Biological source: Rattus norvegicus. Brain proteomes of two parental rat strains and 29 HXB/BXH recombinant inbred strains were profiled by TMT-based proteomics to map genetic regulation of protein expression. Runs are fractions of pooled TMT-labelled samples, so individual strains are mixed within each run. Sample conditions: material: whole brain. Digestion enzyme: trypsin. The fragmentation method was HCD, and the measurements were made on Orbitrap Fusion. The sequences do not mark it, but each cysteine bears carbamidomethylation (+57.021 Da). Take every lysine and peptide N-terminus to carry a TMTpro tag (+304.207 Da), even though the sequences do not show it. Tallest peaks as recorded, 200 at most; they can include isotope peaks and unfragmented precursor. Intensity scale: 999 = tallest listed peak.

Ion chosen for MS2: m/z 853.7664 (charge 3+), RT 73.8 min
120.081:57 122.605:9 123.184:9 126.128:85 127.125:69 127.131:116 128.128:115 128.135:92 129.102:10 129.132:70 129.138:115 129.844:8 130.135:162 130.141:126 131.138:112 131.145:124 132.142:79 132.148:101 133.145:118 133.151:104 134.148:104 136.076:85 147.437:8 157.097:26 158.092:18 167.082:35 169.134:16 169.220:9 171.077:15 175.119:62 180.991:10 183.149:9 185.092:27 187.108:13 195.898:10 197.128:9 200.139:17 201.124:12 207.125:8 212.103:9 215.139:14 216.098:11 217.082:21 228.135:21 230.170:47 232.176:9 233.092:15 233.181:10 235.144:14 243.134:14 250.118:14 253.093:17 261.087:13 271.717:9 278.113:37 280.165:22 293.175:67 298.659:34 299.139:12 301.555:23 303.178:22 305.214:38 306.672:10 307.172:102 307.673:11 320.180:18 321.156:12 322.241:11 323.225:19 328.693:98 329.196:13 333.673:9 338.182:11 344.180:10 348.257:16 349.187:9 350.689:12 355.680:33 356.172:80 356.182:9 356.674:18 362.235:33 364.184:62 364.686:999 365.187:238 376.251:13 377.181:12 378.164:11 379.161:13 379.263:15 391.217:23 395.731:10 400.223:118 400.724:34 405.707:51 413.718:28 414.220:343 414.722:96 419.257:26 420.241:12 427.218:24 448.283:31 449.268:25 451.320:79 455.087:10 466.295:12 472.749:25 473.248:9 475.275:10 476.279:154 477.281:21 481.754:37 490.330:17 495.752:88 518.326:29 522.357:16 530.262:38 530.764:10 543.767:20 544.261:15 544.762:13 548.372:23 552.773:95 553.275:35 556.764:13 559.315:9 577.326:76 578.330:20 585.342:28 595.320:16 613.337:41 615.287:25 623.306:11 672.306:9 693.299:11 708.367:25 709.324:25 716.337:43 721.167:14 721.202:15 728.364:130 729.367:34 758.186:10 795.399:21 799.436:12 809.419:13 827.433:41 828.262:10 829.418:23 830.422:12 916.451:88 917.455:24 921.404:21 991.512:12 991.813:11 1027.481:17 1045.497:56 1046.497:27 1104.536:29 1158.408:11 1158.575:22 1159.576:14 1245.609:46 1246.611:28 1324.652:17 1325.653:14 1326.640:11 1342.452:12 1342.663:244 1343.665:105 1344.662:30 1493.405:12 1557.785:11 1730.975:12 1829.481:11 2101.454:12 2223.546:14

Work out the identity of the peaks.
364.686 [b4++], 414.220 [b5++], 1342.663 [y11], 365.187 [b4++ M+1], 130.135 [tag reporter], 476.279 [b2], 728.364 [b4], 130.141 [tag reporter], 131.145 [tag reporter], 133.145 [tag reporter], 127.131 [tag reporter], 128.128 [tag reporter], 129.138 [tag reporter], 131.138 [tag reporter], 1343.665 [y11 M+1], 133.151 [tag reporter], 134.148 [tag reporter], 307.172 [b3++], 132.148 [tag reporter], 414.722 [b5++ M+1], 552.773 [b7++], 128.135 [tag reporter], 495.752 [b6++], 916.451 [y7], 126.128 [tag reporter], 136.076 [imm. Y], 356.172 [b4-NH3++], 132.142 [tag reporter], 129.132 [tag reporter], 127.125 [tag reporter], 175.119 [y1], 1045.497 [y8], 405.707 [b5-NH3++], 1245.609 [y10], 716.337 [y5], 827.433 [b5], 613.337 [b3], 305.214 [cleaved tag], 278.113 [int. YN], 553.275 [b7++ M+1], 167.082 [int. PS-H2O], 729.367 [b4 M+1], 298.659 [b3-NH3++], 355.680 [b4-H2O++], 362.235 [b1], 448.283 [a2], 1344.662 [y11 M+2], 1104.536 [b7], 585.342 [a3], 1246.611 [y10 M+1], 185.092 [int. PS], 1046.497 [y8 M+1], 157.097 [int. PS-CO], 615.287 [y4], 427.218 [int. PSLE], 917.455 [y7 M+1], 829.418 [y6], 1158.575 [y9], 477.281 [b2 M+1], 217.082 [int. ES], 228.135 [int. NI], 543.767 [b7-H2O++], 158.092 [y1-NH3], 356.674 [b4-NH3++ M+1], 200.139 [int. NI-CO], 253.093 [int. HD], 1027.481 [y8-H2O], 1324.652 [y11-H2O], 544.261 [b7-NH3++], 215.139 [int. IT], 1325.653 [y11-H2O M+1], 250.118 [int. YN-CO], 243.134 [int. LE], 1159.576 [y9 M+1], 379.161 [int. TNY], 544.762 [b7-NH3++ M+1], 809.419 [b5-H2O], 830.422 [y6 M+1], 377.181 [int. VYN], 201.124 [int. SL], 799.436 [a5], 321.156 [y2-NH3], 338.182 [y2], 307.673 [b3++ M+1], 623.306 [y10++], 378.164 [int. DVY], 216.098 [int. TN], 356.182 [b4-H2O++ M+1], 197.128 [int. IT-H2O]

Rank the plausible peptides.
GNHDVYNIPSLESITNYYR, probability 0.99

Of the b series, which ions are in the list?
b1, b2, b3, b4, b5, b6 and b7.

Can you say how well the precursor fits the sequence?
The computed m/z is 853.7648; the error is therefore +1.9 ppm.